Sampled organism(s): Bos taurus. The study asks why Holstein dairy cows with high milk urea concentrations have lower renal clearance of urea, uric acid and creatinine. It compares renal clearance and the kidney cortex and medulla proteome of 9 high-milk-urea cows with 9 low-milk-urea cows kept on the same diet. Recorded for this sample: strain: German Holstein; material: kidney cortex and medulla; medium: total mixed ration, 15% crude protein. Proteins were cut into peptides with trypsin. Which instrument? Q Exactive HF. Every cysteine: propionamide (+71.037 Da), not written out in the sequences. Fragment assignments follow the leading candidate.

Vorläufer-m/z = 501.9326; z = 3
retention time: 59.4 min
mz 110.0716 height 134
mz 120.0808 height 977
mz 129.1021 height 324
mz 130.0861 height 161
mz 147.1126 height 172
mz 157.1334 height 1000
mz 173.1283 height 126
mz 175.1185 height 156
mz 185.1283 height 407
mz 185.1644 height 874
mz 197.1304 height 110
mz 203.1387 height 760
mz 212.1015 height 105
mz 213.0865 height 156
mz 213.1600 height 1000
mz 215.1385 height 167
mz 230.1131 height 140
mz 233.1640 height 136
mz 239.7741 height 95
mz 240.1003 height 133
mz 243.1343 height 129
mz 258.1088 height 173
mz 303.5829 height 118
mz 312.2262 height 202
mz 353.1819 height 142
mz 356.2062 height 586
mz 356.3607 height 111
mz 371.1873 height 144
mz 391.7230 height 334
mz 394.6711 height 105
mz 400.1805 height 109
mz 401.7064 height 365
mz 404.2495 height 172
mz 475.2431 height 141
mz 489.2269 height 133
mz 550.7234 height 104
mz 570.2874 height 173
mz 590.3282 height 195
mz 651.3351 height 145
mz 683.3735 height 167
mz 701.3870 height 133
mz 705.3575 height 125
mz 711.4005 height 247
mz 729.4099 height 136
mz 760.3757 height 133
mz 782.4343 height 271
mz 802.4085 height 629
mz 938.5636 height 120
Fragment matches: 147.1126 is y1+ +K | 404.2495 is y3+ +KE | 590.3282 is y4+ +W | 705.3575 is y5+ +D | 353.1819 is y5++ | 802.4085 is y6+ +P | 401.7064 is y6++ | 475.2431 is y7++ +F | 185.1283 is b2+ +AL | 129.1021 is y1-H2O+ | 130.0861 is y1-NH3+ | 651.3351 is y10-H2O++ | 157.1334 is a2+ | 120.0808 is Imm-F
Possible sequences:
1) ALQELFPDWKEK (99%)
Mods: none; Precursor mass error: -0.6 ppm; Share of listed intensity explained: 39%; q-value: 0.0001; Protein: Electron transfer flavoprotein-ubiquinone oxidoreductase, mitochondrial (ETFDH, Q2KIG0); Location: 123-134; Protein's organism: Bos taurus; Neutral mass: 1502.776 Da; Stretches of unproven order: A1-L2, Q3-L5, K10-E11